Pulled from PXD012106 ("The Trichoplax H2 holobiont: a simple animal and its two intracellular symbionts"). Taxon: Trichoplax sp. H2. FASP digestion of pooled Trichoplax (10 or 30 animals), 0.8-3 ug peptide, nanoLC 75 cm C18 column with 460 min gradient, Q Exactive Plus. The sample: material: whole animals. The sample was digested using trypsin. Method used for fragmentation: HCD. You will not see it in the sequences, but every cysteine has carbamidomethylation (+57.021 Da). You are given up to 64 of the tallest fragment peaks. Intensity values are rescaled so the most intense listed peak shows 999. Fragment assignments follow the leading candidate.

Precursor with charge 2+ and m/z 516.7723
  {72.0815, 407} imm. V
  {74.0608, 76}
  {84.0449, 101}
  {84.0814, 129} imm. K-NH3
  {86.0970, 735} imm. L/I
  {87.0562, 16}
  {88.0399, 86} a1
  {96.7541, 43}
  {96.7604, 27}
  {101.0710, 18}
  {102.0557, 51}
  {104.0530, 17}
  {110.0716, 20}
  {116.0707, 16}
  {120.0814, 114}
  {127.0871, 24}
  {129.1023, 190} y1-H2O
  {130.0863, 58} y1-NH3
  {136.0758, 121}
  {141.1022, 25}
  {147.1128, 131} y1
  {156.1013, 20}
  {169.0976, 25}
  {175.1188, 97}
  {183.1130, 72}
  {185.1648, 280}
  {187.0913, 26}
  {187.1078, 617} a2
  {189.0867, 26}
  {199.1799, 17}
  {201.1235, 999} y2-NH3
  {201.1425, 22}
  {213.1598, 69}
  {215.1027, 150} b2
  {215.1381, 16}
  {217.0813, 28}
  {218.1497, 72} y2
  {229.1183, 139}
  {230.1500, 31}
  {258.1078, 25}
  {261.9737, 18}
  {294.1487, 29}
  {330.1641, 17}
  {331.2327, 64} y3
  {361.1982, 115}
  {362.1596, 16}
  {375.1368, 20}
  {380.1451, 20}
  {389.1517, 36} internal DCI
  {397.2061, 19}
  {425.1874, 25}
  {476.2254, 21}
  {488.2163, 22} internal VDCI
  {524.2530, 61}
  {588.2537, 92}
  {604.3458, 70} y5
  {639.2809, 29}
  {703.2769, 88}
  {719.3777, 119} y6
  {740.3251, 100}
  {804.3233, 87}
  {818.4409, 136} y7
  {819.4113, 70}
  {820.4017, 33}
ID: DVVDCIIAK (confidence 0.99)
PTMs: only the fixed ones
Chemical formula: C44H77N11O15S
Error: -2.0 ppm
Share of listed intensity explained: 62%
Backbone bonds with an ion: 6 of 8
Order taken from the database: D1-V2, C5-I6
Looks chimeric with: DLTDYMM[Oxidation]K, 2+, precursor 516.72. Ions: 229.12 (b2), 294.15 (y2), 330.16 (b3), 425.19 (y3), 588.25 (y4), 703.28 (y5), 804.32 (y6)